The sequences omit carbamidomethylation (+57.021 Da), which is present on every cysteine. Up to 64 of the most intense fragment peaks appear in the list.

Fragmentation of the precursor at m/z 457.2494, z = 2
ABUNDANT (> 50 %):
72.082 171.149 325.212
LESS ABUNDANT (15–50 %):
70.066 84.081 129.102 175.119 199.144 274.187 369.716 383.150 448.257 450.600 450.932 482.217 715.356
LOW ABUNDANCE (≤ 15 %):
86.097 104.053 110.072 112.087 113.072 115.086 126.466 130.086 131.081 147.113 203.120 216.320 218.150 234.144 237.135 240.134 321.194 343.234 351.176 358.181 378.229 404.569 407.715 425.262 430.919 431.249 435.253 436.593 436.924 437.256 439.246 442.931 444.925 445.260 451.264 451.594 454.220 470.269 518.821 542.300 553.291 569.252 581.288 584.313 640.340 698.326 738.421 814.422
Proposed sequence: VVMNHVSK (0.99)
Calculated mass: 912.4851 Da
Precursor mass error: -1.0 ppm
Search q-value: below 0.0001
Organism: Frankia alni
Order not shown by the fragments: none
Annotation:
72.08 → imm(V)
171.15 → a2
715.36 → y6
199.14 → b2
383.15 → int(MNH)
84.08 → imm(K-NH3)
129.10 → y1-H2O
482.22 → int(VMNH)
110.07 → imm(H)
147.11 → y1
584.31 → y5
407.72 → y7++
130.09 → y1-NH3
470.27 → y4
234.14 → y2
358.18 → y6++
237.14 → int(HV)
581.29 → b5
553.29 → a5
814.42 → y7
104.05 → imm(M)
351.18 → int(NHV)
698.33 → y6-NH3

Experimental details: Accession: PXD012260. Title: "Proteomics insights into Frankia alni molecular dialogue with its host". Source species: Frankia alni ACN14a. Proteins were subjected to digestion with trypsin. Acquisition was done on Q Exactive.